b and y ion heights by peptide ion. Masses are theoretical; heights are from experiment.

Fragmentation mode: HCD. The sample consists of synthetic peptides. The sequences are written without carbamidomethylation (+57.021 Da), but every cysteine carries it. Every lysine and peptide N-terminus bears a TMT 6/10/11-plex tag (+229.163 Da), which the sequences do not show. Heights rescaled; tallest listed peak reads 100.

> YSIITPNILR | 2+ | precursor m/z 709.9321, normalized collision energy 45
175.12	100	y1+
288.20	17	y2+
393.23	50	b1+
401.29	8	y3+
480.27	85	b2+
515.33	2	y4+
593.35	82	b3+
612.38	24	y5+
706.43	49	b4+
713.43	6	y6+
807.48	28	b5+
826.51	8	y7+
939.60	2	y8+
1018.58	6	b7+
1026.63	8	y9+

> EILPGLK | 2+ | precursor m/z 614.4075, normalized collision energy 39
322.22	6	y4++
359.21	100	b1+
376.28	37	y1+
472.30	76	b2+
489.36	5	y2+
546.38	9	y3+
585.38	52	b3+
643.43	92	y4+
682.43	1	b4+
739.46	4	b5+
756.52	16	y5+
852.54	3	b6+
869.60	7	y6+

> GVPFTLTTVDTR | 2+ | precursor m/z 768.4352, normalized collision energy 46
175.12	27	y1+
276.17	100	y2+
287.19	75	b1+
386.26	38	b2+
391.19	2	y3+
483.31	2	b3+
490.26	1	y4+
591.31	2	y5+
625.34	2	y11++
630.38	12	b4+
692.36	2	y6+
731.43	11	b5+
805.44	2	y7+
844.51	2	b6+
906.49	2	y8+
1150.61	3	y10+

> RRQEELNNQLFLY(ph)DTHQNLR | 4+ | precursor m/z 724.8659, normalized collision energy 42
175.12	33	y1+
271.69	2	b2++
288.20	13	y2+
310.18	6	b5+++
334.19	28	y5++
335.72	2	b3++
347.87	1	b6+++
384.71	12	y6++
385.89	9	b7+++
400.24	12	b4++
402.25	28	y3+
423.90	59	b8+++
464.76	19	b5++
466.59	21	b9+++
504.28	3	b10+++
521.30	7	b6++
530.30	66	y4+
542.37	2	b2+
563.74	6	y8++
578.33	39	b7++
620.28	7	y9++
635.35	100	b8++
667.36	32	y5+
699.38	93	b9++
755.92	30	b10++
768.41	36	y6+
829.45	14	b11++
883.44	19	y7+
885.99	4	b12++
928.52	2	b5+
1007.51	2	b13++
1065.02	2	b14++
1126.47	14	y8+
1239.55	9	y9+
1386.62	6	y10+